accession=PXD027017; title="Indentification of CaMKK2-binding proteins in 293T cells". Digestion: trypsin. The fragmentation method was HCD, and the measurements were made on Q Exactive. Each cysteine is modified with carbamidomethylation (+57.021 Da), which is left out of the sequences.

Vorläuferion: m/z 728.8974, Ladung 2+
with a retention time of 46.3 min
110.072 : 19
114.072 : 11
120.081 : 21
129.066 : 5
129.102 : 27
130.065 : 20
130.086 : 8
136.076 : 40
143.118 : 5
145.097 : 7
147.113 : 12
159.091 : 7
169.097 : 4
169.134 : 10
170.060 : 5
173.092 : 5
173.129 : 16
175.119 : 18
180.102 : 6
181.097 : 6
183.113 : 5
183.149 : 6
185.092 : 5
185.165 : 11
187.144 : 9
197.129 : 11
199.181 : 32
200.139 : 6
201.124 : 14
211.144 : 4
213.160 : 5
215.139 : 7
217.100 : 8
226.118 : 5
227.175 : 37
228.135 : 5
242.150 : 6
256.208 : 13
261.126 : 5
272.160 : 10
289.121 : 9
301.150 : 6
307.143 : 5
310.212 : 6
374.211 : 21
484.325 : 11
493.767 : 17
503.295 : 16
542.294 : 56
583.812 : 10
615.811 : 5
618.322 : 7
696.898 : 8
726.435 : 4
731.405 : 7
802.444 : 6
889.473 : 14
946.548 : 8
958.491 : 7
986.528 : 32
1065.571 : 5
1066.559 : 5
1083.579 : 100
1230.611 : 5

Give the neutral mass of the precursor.
Computed: 1455.780 Da. Method: (m/z − 1.00728) × 2.

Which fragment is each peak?
1083.579: y10, 542.294: y10^2, 227.175: b2, 986.528: y9, 199.181: a2, 374.211: b3, 175.119: y1, 493.767: y9^2, 503.295: y4, 173.129: int LS-28, 201.124: int LS, 889.473: y8, 272.160: int SAL, 583.812: y11-64^2, 696.898: parent-64^2, 731.405: y6, 618.322: y5, 310.212: b3-64, 802.444: y7, 242.150: int QL, 261.126: int IM[+15.9949], 615.811: y11^2, 185.092: int PS, 1066.559: y10-17, 183.113: int LS-18, 1230.611: y11, 1065.571: y10-18

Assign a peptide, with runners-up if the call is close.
{"IIM[+15.9949]PPSALDQLSR": "99%"}

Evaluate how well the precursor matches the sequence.
The expected m/z is 728.8951, making the error +3.2 ppm.

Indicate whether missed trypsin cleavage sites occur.
None were missed.

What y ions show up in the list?
y1, y4, y5, y6, y7, y8, y9, y10 and y11.

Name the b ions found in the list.
b2 and b3.